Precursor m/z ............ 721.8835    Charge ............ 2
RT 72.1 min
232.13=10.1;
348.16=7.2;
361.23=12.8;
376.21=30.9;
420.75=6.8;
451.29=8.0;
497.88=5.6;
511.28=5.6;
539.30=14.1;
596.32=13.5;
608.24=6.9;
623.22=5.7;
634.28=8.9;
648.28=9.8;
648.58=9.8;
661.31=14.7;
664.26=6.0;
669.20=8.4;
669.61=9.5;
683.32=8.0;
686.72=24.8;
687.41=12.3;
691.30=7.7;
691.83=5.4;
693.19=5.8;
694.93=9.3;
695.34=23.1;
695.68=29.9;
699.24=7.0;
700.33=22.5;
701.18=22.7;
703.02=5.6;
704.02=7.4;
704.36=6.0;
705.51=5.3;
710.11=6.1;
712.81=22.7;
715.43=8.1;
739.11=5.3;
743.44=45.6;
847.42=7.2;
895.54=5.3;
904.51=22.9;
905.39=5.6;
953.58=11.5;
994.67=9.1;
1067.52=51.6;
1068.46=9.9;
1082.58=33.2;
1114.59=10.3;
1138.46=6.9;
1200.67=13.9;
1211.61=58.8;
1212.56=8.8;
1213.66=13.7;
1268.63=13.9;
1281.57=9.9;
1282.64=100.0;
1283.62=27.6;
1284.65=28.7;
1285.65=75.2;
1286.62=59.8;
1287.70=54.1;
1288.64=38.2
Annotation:
ion	m/z
b(8)	1211.61
y(9)	1067.52
b(4)	743.44
b(7)	1082.58
b(1)	376.21
y(8)	904.51
precursor-H2O++	712.81
y(6)	700.33
b(2)	539.30
b(9)	1268.63
b(3)	596.32
y(3)	361.23
b(6)	953.58
y(2)	232.13
y(9) M+1	1068.46
b(8) M+1	1212.56
a(4)	715.43
y(6)-NH3	683.32
a(1)	348.16
y(7)	847.42
a(2)	511.28
y(8) M+1	905.39
Match: (+304.21)-AYGFPLEEGR
Probability: 0.99
Lower-ranked matches: nothing close
Modified residues: a TMTpro tag on the N-terminus
Monoisotopic mass: 1441.7526 Da
Explained intensity: 37%
Cleavages seen: 8 of 9
Source protein: Acetyltransferase, GNAT family (KY5_6454, A0A291QIQ7)
Position in protein: 153-162
Measured neutral mass: 1441.752 Da
Residues the ladder does not order: P5-L6

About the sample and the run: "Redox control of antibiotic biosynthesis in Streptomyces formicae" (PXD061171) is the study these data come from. The sample originates from Streptomyces formicae. The sample: material: whole-cell biomass; medium: SFM agar; time: 5 days growth. Proteolysis was carried out with trypsin. Instrument: Orbitrap Eclipse, CID. Fragment m/z values are accurate only to about 0.5.